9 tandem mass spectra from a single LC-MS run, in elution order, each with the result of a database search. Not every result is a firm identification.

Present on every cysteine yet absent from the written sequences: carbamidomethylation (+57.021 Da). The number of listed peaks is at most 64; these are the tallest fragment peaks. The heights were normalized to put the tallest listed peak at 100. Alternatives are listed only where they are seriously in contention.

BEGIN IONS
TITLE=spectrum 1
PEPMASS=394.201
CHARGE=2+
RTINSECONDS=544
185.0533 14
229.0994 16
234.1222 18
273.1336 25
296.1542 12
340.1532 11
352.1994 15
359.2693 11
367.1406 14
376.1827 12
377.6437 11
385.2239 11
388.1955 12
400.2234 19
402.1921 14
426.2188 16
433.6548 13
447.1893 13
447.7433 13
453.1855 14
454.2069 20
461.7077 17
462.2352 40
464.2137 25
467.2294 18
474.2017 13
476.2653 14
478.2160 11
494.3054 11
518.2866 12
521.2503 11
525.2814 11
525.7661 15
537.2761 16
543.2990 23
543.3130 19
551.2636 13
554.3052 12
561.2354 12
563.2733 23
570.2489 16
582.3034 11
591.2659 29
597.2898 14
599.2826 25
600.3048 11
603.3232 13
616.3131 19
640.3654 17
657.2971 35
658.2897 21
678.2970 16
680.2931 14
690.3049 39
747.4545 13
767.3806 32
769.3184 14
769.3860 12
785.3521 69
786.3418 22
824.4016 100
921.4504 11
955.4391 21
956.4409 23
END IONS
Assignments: nothing assigned
Rank 1: no confident match
Measured neutral mass: 786.387 Da
A peptide near this m/z would explain some peaks: KPMGPAHWEK, charge 3, m/z 394.20; its peaks: y3 462.2352 | b6 582.3034 | y6 767.3806 | y7 824.4016 | y8 955.4391

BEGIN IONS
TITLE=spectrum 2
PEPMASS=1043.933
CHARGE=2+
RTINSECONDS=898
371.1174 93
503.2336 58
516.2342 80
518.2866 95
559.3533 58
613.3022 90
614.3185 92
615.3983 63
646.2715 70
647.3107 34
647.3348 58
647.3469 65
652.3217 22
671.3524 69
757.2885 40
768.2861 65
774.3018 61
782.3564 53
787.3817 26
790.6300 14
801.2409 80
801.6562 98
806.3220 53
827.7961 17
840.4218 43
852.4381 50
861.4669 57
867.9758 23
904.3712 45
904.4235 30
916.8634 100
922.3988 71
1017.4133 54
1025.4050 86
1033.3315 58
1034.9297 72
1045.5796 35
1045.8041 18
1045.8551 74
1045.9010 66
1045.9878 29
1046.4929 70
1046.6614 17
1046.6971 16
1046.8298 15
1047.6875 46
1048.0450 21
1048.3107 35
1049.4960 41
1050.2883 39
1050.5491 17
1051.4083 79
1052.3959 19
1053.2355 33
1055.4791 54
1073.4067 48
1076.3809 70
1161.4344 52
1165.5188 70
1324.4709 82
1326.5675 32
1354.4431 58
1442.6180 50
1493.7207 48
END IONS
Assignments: nothing assigned
Rank 1: not identified
Measured neutral mass: 2085.851 Da

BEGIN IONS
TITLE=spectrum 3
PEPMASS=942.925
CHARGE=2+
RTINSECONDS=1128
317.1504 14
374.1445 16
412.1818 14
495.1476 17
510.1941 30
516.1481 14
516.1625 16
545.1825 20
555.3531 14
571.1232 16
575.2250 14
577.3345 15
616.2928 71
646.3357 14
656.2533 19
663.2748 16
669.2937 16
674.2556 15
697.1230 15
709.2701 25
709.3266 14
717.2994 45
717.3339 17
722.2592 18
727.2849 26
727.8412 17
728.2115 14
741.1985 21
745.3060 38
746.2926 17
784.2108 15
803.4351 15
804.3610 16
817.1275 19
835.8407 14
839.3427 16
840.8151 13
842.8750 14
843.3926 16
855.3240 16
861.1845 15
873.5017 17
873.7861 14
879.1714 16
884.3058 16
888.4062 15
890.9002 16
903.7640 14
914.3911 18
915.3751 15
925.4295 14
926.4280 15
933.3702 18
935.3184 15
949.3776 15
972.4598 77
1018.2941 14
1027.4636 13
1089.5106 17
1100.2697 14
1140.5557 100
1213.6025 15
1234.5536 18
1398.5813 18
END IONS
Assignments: nothing assigned
Rank 1: no confident match
Measured neutral mass: 1883.835 Da

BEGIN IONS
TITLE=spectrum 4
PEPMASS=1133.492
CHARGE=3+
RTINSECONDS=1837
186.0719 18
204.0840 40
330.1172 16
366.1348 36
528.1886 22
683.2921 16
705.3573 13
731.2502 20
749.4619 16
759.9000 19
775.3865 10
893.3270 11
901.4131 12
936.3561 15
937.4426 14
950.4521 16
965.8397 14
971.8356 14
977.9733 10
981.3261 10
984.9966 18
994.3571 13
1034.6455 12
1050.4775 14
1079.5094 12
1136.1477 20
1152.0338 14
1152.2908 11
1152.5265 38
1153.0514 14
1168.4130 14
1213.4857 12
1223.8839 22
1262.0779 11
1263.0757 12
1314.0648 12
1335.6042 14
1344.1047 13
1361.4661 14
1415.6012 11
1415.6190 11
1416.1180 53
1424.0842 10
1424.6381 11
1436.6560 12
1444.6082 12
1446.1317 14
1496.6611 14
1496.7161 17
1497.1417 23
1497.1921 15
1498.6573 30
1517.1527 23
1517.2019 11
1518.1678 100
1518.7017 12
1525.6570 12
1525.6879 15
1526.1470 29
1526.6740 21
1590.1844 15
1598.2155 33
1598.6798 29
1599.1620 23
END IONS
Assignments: nothing assigned
Rank 1: unidentified
Measured neutral mass: 3397.454 Da

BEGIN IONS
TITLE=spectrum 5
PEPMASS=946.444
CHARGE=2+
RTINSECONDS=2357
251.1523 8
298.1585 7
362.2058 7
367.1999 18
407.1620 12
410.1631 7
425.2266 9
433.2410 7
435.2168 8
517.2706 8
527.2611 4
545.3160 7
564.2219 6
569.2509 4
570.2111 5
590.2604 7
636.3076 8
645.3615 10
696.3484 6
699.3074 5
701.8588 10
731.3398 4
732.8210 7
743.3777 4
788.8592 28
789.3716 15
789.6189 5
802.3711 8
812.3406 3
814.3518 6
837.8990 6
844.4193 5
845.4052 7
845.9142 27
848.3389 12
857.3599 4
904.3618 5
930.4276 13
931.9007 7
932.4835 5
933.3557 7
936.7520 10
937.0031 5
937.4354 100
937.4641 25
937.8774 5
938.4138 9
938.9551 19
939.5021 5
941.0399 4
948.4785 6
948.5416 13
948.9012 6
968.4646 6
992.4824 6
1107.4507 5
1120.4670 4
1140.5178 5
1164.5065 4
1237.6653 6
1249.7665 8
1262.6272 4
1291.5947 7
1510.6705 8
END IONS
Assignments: nothing assigned
Rank 1: no peptide assigned
Measured neutral mass: 1890.873 Da

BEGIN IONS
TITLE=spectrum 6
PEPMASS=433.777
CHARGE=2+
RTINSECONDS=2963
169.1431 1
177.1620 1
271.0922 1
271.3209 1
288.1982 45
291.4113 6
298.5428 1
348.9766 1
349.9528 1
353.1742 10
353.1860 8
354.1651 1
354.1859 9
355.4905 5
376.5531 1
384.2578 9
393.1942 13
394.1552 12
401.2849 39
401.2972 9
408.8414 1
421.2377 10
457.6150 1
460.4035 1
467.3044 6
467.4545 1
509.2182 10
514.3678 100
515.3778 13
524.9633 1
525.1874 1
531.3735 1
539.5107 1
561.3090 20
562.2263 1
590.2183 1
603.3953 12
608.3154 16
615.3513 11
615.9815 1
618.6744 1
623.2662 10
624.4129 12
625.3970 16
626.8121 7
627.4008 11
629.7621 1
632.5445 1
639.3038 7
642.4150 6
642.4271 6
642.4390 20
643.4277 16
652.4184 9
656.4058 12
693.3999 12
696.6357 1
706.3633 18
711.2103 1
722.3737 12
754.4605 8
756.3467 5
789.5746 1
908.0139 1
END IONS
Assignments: nothing assigned
Rank 1: no confident match
Measured neutral mass: 865.539 Da

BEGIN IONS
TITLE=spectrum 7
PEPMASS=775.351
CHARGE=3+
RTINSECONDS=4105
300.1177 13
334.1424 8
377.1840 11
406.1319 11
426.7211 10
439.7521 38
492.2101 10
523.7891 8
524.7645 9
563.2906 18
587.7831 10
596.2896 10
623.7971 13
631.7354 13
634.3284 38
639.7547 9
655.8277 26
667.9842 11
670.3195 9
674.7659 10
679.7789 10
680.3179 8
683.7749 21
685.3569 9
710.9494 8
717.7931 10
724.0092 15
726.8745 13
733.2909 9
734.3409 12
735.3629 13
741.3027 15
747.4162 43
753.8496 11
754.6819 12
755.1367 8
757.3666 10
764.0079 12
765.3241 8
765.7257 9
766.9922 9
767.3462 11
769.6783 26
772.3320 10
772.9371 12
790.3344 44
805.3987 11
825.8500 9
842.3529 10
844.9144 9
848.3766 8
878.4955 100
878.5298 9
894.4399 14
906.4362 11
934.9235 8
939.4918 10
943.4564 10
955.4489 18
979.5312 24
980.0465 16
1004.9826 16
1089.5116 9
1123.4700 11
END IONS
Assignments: nothing assigned
Rank 1: none found
Measured neutral mass: 2323.031 Da

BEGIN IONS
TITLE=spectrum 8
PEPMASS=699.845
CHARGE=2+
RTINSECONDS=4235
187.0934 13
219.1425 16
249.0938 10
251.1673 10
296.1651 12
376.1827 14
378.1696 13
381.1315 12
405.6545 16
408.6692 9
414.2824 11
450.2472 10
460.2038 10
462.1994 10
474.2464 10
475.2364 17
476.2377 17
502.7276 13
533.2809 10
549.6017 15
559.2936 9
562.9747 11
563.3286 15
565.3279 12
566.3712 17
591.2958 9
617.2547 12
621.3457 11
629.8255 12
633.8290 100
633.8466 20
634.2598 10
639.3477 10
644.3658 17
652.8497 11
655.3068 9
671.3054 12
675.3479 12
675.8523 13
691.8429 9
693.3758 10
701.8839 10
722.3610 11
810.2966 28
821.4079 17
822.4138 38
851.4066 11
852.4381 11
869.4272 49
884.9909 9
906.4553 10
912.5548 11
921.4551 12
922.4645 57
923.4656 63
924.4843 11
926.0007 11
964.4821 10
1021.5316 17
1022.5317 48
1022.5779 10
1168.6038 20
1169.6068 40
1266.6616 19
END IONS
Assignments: nothing assigned
Rank 1: unknown
Measured neutral mass: 1397.675 Da

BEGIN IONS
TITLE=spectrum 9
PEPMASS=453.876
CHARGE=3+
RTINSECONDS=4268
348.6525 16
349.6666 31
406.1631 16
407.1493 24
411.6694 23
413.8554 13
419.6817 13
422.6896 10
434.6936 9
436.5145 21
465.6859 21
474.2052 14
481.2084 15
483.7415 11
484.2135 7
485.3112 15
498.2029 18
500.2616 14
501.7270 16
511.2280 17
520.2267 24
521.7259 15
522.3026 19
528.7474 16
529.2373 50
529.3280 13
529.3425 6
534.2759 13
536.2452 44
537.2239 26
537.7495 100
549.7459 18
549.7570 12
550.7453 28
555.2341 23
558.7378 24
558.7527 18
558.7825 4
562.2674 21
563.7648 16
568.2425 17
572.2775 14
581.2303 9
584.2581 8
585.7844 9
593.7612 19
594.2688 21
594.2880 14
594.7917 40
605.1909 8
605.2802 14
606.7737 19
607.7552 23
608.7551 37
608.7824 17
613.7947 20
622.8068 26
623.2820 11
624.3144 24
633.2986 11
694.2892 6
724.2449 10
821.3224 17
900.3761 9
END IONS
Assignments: nothing assigned
Rank 1: unidentified
Measured neutral mass: 1358.606 Da

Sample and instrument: This sample is of Homo sapiens origin. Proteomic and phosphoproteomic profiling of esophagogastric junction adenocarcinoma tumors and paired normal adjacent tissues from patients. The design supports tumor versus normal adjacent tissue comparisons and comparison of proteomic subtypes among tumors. Recorded for this sample: material: esophagogastric junction tissue. Proteins were subjected to digestion with trypsin. Acquisition instrument: autoflex.